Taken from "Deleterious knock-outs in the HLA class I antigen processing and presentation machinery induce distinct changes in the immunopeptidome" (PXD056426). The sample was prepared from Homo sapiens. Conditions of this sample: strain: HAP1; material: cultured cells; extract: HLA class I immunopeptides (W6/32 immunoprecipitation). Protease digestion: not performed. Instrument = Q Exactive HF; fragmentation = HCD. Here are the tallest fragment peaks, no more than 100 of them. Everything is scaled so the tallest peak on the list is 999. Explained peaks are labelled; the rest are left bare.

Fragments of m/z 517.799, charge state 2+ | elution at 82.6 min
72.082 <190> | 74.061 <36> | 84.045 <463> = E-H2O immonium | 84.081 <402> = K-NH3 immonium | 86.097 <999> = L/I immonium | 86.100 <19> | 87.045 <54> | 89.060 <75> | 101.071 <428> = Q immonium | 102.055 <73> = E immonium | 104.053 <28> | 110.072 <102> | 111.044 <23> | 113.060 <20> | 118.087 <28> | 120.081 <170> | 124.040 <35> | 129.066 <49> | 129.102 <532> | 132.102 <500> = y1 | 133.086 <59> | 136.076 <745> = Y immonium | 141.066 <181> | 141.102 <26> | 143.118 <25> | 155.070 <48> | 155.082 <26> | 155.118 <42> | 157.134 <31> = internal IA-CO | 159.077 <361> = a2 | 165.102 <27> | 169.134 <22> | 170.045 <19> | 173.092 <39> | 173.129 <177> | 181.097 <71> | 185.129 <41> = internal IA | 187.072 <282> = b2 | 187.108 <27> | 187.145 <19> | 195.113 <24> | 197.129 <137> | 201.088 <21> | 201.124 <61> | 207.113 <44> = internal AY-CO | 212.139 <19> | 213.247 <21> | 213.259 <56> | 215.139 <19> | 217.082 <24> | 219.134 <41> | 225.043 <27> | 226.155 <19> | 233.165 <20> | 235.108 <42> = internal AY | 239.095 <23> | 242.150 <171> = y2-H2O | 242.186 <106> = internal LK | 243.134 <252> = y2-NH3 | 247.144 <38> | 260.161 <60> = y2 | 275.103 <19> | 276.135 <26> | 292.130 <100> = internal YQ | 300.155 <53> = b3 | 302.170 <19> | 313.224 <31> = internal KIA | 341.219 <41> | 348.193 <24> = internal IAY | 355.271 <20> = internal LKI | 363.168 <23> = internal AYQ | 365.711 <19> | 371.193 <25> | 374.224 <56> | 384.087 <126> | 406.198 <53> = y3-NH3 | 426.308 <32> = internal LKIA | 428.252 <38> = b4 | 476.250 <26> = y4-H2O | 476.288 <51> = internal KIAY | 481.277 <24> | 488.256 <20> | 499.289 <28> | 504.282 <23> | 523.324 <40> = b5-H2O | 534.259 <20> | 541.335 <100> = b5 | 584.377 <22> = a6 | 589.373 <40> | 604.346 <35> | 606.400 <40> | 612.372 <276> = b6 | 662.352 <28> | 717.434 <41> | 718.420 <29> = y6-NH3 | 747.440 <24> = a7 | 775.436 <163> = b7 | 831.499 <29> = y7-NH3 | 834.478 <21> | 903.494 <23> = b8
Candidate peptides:
  GELKIAYQL: confident
Theoretical neutral mass: 1033.5808 Da | Share of listed intensity explained: 65% | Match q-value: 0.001 | Protein: Coatomer subunit beta' (COPB2, P35606) | Protein positions: 652-660 | Organism: Homo sapiens | Measured neutral mass: 1033.583 Da